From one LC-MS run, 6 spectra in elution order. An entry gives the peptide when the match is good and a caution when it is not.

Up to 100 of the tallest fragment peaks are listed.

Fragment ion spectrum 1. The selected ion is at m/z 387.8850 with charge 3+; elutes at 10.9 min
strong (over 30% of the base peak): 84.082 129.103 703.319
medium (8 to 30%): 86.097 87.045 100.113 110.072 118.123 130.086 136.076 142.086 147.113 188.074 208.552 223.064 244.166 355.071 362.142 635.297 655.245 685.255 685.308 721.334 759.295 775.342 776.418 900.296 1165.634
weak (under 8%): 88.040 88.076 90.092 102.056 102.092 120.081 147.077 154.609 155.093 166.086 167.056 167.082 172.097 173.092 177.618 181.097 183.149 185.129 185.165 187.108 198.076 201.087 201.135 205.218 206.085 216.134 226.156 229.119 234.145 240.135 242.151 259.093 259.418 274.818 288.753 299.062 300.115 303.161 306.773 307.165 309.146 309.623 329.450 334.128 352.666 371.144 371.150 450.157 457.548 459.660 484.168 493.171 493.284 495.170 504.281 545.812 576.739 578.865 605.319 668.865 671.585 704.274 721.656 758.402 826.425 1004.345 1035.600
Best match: no reliable match
Observed mass: 1160.633 Da

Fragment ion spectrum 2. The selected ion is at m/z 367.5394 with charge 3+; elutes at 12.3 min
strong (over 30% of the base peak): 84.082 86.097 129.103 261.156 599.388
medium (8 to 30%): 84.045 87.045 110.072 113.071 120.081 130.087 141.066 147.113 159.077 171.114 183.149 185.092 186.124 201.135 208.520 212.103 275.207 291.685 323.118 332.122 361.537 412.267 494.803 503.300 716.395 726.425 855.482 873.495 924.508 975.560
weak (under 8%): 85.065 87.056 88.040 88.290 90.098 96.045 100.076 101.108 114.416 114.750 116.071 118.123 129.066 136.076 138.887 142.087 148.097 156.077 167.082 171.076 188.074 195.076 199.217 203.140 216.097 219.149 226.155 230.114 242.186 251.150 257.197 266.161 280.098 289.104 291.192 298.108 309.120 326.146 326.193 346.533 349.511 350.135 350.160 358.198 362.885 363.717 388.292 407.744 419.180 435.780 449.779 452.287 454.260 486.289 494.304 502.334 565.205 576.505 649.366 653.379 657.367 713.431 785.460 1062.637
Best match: GTQTNPNIKK, probability 0.99
Error: -2.0 ppm
Explained intensity: 46%
Bonds covered: 8 of 9
Protein match: Cytoskeleton-associated protein 2-like (CKAP2L, Q8IYA6)
Observed mass: 1099.596 Da
Fragment ions: Imm-Q-NH3 84.045; Imm-K-NH3 84.082; Imm-L/I 86.097; Imm-N 87.056; Imm-K 101.108; y1-H2O 129.103; y1-NH3 130.087; b2-H2O 141.066; y1 147.113; b2 159.077; y2-H2O 257.197; y2 275.207; y5-NH3^2 291.685; int. NPN 326.146; prec-H2O^3 361.537; y3 388.292; y7^2 407.744; y4 502.334; y5 599.388; y6 713.431

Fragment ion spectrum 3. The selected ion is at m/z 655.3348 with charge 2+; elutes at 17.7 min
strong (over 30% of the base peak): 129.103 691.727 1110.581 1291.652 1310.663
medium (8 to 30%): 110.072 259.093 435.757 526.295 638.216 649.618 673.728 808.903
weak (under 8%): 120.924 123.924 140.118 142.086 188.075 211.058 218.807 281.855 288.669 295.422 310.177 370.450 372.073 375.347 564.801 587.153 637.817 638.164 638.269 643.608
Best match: unidentified
Observed mass: 1308.655 Da

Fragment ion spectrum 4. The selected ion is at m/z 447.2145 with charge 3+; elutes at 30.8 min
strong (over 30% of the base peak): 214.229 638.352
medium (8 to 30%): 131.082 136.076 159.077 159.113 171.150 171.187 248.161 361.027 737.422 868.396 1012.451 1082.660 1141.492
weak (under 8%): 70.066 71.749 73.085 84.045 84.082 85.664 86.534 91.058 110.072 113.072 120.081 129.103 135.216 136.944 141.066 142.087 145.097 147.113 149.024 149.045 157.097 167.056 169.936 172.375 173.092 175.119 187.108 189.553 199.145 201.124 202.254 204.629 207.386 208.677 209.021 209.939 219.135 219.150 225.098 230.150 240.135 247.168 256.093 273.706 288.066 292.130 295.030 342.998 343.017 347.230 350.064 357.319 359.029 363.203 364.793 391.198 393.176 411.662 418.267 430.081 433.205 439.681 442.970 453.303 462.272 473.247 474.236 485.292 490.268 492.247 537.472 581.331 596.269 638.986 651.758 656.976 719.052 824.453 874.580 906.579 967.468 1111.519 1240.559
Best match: no reliable match
Observed mass: 1338.622 Da

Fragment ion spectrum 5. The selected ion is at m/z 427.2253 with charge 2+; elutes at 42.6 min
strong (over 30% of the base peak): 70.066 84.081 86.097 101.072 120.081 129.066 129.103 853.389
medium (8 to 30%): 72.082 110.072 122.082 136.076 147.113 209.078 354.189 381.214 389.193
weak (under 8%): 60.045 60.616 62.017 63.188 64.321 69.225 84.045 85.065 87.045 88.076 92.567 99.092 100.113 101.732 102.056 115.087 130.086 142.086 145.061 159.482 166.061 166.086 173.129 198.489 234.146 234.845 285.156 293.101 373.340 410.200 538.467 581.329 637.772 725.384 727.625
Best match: GASGSIFSK, probability 0.85
Error: +2.2 ppm
Explained intensity: 46%
Bonds covered: 5 of 8
Protein match: Serine/threonine-protein kinase MARK2 (MARK2, Q7KZI7)
Observed mass: 852.436 Da
Fragment ions: Imm-S 60.045; Imm-K-NH3 84.081; Imm-L/I 86.097; a2 101.072; Imm-F 120.081; b2 129.066; y1-H2O 129.103; y1-NH3 130.086; y1 147.113; y2 234.146; y7-H2O^2 354.189; y3 381.214; y5 581.329; y7 725.384

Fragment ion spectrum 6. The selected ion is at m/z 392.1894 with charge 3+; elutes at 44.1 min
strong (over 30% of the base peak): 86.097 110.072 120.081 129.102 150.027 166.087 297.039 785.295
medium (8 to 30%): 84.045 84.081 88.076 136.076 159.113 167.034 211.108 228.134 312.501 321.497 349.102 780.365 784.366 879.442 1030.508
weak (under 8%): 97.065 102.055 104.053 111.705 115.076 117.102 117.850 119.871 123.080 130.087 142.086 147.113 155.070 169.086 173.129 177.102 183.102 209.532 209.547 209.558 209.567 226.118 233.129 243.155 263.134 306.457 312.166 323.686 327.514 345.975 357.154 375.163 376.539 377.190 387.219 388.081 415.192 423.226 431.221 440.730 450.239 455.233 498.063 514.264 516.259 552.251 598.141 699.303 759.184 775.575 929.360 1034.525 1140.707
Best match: unassigned
Observed mass: 1173.546 Da

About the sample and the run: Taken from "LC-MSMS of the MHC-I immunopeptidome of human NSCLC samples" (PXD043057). Organism: Homo sapiens. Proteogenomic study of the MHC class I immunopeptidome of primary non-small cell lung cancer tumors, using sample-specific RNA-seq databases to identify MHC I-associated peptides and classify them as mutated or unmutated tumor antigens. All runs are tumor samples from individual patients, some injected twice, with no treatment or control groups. Recorded for this sample: material: lung tumor tissue; clinical group: non-small cell lung carcinoma; extract: MHC class I immunoprecipitation (W6/32), eluted peptides. Take into account that no protease digestion was applied to these peptides. The peptides were measured on orbitrap.